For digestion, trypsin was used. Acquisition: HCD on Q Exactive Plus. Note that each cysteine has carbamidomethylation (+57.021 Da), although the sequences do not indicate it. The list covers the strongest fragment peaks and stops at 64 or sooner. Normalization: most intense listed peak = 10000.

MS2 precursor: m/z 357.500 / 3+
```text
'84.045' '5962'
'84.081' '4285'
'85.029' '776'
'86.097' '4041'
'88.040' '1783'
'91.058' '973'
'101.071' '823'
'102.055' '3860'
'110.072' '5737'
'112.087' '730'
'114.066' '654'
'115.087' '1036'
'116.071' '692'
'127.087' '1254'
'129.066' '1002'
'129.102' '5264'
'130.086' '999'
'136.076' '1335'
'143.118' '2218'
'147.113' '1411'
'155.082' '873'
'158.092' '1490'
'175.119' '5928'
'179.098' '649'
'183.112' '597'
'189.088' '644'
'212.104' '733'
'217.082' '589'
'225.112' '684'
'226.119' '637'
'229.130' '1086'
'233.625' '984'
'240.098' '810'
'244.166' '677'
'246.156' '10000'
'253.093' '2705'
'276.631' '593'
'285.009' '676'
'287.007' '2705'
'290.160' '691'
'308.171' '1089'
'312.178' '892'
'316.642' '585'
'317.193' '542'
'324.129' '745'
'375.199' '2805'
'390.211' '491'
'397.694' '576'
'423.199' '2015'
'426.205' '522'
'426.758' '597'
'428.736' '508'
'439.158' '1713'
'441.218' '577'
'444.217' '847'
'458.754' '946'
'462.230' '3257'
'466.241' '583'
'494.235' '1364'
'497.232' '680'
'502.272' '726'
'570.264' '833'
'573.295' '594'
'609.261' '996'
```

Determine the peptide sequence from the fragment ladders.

The precursor, m/z 357.500 with charge state 3+, has neutral mass 1069.478 Da.

Reading from the C-terminal end, the y series starts at water plus a proton (19.018):
y1 175.119: +156.101 = R
y2 246.156: +71.037 = A
y3 375.199: +129.043 = E
y4 462.230: +87.031 = S
Last y -> MH+ (whole peptide): 608.26 = unidentified residues

Here is the b series, read from the N-terminus and starting from a proton (1.007):
b? 308.171: +307.164 = unidentified residues
b? 423.199: +115.028 = D
b? 494.235: +71.036 = A
b? 609.261: +115.026 = D

Sequence with mass gaps: (307.164 Da)DADSEAR.

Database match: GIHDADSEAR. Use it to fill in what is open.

- GIH: calculated 307.164, observed 307.164
The peptide's calculated mass is 1069.479 Da.

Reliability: confident, 99%
Matched peaks:
* 246.156 = y2
* 84.045 = imm. E-H2O
* 175.119 = y1
* 110.072 = imm. H
* 86.097 = imm. L/I
* 102.055 = imm. E
* 462.230 = y4
* 375.199 = y3
* 253.093 = internal-HD
* 143.118 = a2
* 423.199 = b4
* 88.040 = imm. D
* 439.158 = internal-HDAD
* 158.092 = y1-NH3
* 494.235 = b5
* 308.171 = b3
* 229.130 = y2-NH3
* 609.261 = b6
* 444.217 = y4-H2O
* 324.129 = internal-HDA
* 212.104 = b4²⁺
* 112.087 = imm. R-NH3
* 290.160 = b3-H2O
* 179.098 = y3-H2O²⁺
* 189.088 = internal-SE-CO
* 217.082 = internal-SE
* 466.241 = a5